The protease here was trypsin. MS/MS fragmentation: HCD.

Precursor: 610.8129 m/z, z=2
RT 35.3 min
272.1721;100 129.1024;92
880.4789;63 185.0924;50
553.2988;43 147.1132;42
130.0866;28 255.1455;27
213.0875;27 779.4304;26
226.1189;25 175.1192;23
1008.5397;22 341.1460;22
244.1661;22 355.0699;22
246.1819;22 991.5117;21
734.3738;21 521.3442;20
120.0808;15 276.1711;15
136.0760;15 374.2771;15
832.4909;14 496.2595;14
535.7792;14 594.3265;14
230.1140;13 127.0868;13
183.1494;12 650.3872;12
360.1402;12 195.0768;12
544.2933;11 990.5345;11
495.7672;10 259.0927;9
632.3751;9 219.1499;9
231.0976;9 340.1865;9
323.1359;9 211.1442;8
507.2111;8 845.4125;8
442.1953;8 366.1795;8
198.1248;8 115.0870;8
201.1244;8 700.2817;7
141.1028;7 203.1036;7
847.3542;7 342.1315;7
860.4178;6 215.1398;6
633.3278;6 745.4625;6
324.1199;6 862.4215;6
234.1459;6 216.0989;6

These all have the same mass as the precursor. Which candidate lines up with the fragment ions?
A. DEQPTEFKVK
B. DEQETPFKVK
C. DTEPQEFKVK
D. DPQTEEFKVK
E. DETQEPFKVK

The answer is D. b and y ions matched: 8 for A, 7 for B, 8 for C, 14 for D and 7 for E.

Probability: 99%
Fragment ions: 147.11 (y1) | 246.18 (y2) | 374.28 (y3) | 521.34 (y4) | 650.39 (y5) | 779.43 (y6) | 880.48 (y7) | 1008.54 (y8) | 553.30 (y9++) | 213.09 (b2) | 341.15 (b3) | 442.20 (b4) | 700.28 (b6) | 847.35 (b7) | 129.10 (y1-H2O) | 130.09 (y1-NH3) | 632.38 (y5-H2O) | 990.53 (y8-H2O) | 991.51 (y8-NH3) | 495.77 (y8-H2O++) | 496.26 (y8-NH3++) | 544.29 (y9-H2O++) | 195.08 (b2-H2O) | 323.14 (b3-H2O) | 324.12 (b3-NH3) | 185.09 (a2) | 198.12 (PQ-CO internal) | 203.10 (TE-CO internal) | 226.12 (PQ internal) | 230.11 (QT internal) | 231.10 (TE internal) | 259.09 (EE internal) | 276.17 (FK internal) | 342.13 (TEE-H2O internal) | 360.14 (TEE internal) | 507.21 (TEEF internal) | 120.08 (imm F)